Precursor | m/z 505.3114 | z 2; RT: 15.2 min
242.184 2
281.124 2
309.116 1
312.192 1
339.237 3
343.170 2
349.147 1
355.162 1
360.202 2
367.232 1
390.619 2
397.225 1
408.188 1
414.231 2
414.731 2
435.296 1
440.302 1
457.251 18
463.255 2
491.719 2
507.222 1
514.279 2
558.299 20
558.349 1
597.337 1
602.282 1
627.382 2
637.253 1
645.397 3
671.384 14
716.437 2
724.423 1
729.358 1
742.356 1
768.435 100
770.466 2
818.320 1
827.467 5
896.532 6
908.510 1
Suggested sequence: LKPITPGQR (confidence 99%)
Error: +0.2 ppm | Bond coverage: 6 of 8 | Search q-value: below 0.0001 | From protein: Large ribosomal subunit protein uL2 (rplB, A5FMZ7) | Protein positions: 6-14 | Protein's organism: Flavobacterium johnsoniae | Precursor neutral mass: 1008.608 Da
Fragment annotation:
* 360.20 = y3
* 457.25 = y4
* 558.30 = y5
* 671.38 = y6
* 768.44 = y7
* 896.53 = y8
* 242.18 = b2
* 339.24 = b3
* 343.17 = y3-17
* 435.30 = b4-17
* 312.19 = PIT internal

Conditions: Sample organism: Flavobacterium johnsoniae. Outer membrane or OMV proteins digested by FASP with trypsin; nanoLC (C18 Aurora 25 cm, 60 min gradient) on timsTOF Pro with DDA-PASEF. Conditions of this sample: medium: CYE medium. Proteins were cut into peptides with trypsin. Instrument used: timsTOF Pro.